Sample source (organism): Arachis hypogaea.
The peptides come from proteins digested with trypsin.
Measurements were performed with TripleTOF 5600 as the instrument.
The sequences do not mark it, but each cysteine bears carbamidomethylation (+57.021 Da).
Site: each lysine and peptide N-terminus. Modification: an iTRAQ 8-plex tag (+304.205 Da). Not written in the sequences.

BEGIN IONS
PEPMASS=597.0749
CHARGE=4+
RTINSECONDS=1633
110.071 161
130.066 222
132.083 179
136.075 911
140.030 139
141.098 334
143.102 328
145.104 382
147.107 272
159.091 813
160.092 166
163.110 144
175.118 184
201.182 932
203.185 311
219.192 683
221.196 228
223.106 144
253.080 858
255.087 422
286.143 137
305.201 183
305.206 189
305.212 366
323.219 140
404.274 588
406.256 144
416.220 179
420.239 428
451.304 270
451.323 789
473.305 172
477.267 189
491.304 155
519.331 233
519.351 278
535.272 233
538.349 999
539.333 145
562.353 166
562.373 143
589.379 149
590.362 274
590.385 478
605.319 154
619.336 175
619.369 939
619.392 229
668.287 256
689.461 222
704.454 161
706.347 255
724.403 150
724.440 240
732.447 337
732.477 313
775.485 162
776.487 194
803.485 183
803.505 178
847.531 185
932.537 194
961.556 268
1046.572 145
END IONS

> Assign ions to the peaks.
y1 +K	451.323
y2 +S	538.349
y3 +W	724.440
b1 +V	404.274
b2 +S	491.304
b3 +A	562.353
b4 +G	619.369
b5 +L	732.447
b6 +A	803.485
b7 +E	932.537
b8 +N	1046.572
b2-H2O	473.305
a5	704.454
imm. W	159.091
tag ion	305.212

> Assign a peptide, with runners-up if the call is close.
VSAGLAENQSLSEAWSK
Reliability: firm, 99%

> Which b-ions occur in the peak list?
b1, b2, b3, b4, b5, b6, b7 and b8.

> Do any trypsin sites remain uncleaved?
Missed sites: 0.

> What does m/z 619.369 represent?
m/z 619.369 is labelled b4, which refers to the first 4 residues (VSAG), charge 1+.

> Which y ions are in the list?
y1, y2 and y3.